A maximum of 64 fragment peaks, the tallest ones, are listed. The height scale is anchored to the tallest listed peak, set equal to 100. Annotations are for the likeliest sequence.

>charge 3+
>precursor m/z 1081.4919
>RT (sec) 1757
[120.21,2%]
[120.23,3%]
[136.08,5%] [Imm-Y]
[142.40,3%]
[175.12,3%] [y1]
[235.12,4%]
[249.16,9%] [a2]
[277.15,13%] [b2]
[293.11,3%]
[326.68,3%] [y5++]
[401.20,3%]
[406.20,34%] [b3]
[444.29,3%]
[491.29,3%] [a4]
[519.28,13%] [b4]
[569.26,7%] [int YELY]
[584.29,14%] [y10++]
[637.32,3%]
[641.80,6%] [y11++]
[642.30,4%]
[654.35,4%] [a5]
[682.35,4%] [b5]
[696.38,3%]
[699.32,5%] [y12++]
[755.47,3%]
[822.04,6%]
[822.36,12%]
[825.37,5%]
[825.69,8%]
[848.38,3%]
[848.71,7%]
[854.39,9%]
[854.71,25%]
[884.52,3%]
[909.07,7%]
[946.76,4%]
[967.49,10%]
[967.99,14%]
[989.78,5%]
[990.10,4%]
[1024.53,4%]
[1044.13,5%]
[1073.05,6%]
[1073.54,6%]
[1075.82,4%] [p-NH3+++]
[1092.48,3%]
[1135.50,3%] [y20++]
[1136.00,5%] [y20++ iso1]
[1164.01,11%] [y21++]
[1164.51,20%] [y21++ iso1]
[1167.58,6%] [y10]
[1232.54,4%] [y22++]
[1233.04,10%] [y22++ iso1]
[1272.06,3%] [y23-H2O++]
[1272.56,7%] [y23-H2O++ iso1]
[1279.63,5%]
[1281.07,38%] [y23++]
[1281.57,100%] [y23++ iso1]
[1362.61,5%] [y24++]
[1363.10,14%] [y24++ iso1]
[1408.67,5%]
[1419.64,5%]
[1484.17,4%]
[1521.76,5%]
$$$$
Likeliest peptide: IYELYPHGSTSFATYDDDGVTEEYRTGR
Confidence in the match: strong, 90%
Mods: none
Precursor error: +1.9 ppm
Bonds covered: 12 of 27
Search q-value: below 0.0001
Taxon: Akkermansia muciniphila
Residues whose order the peaks leave open: I1-Y2, S9-D16, G19-E23, Y24-G27
Apparently also in the isolation window: AIDTLKLEGDEATGAQIVYR, charge 2, m/z 1082.07; its peaks: 401.20 b4 | 755.47 b7 | 1279.63 y12 | 1408.67 y13 | 1521.76 y14

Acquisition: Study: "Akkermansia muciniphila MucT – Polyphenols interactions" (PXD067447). Taxon: Akkermansia muciniphila ATCC BAA-835. Sample details: strain: MucT (ATCC BAA-835); material: cells; medium: basal medium; treatment: vehicle control; time: 12 h. Proteolytic enzyme: trypsin. The spectra come from Orbitrap Exploris 480, and fragmentation was by HCD.